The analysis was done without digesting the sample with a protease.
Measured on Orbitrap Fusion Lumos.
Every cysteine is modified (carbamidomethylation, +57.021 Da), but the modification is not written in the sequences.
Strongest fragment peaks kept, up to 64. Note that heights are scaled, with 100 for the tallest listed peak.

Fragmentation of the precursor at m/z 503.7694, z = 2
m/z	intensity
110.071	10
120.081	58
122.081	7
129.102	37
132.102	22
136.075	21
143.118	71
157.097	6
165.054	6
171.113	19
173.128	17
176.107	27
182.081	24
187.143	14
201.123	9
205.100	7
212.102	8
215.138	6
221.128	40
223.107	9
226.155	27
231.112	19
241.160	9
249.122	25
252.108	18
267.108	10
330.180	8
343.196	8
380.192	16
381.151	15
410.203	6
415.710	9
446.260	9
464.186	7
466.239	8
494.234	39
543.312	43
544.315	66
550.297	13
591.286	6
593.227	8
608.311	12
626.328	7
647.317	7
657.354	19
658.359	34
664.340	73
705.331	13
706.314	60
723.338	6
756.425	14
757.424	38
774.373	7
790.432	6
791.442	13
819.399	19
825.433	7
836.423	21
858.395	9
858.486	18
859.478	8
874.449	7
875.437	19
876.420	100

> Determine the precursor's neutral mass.
1005.524 Da, i.e. (m/z − 1.00728) × 2.

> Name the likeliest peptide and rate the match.
GLLEHNPNL
Confidence in the match: 0.99
Lower-ranked matches: none close

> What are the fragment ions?
y_1 at 132.102; y_3 at 343.196; y_6 at 723.338; y_7 at 836.423; b_2 at 171.113; b_5 at 550.297; b_6 at 664.340; b_8 at 875.437; y_6-H2O at 705.331; y_6-NH3 at 706.314; y_7-NH3 at 819.399; y_7-NH3++ at 410.203; b_6-NH3 at 647.317; a_2 at 143.118; LEH internal at 380.192; EHN internal at 381.151; LEHN internal at 494.234; imm. H at 110.071

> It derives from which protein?
Ran-binding protein 10 (RANBP10, Q6VN20, Homo sapiens), residues 320 to 328.

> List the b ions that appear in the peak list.
b2, b5, b6 and b8.